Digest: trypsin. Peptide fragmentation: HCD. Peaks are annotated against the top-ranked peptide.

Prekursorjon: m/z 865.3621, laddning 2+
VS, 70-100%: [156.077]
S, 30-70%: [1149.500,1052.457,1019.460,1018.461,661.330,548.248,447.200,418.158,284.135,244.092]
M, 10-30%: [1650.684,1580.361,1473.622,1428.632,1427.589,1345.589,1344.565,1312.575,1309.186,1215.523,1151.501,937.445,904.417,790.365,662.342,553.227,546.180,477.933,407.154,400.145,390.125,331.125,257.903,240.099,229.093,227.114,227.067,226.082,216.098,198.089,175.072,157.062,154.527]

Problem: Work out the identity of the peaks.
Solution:
156.077,y_1 +H
227.114,y_2 +A
284.135,y_3 +G
447.200,y_4 +Y
548.248,y_5 +T
661.330,y_6 +L
904.417,y_8 +NE
1018.461,y_9 +N
1149.500,y_10 +M
1312.575,y_11 +Y
1427.589,y_12 +D
175.072,b_2 +SS
418.158,b_4 +QD
157.062,b_2-H2O
400.145,b_4-H2O
198.089,int(SQ-H2O)
216.098,int(SQ)
229.093,int(NN)
244.092,int(QD)
331.125,int(SQD)
407.154,int(QDY)
1019.460,y_9 isotope

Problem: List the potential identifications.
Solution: SSQDYMNNELTYGAH
Confidence: 0.99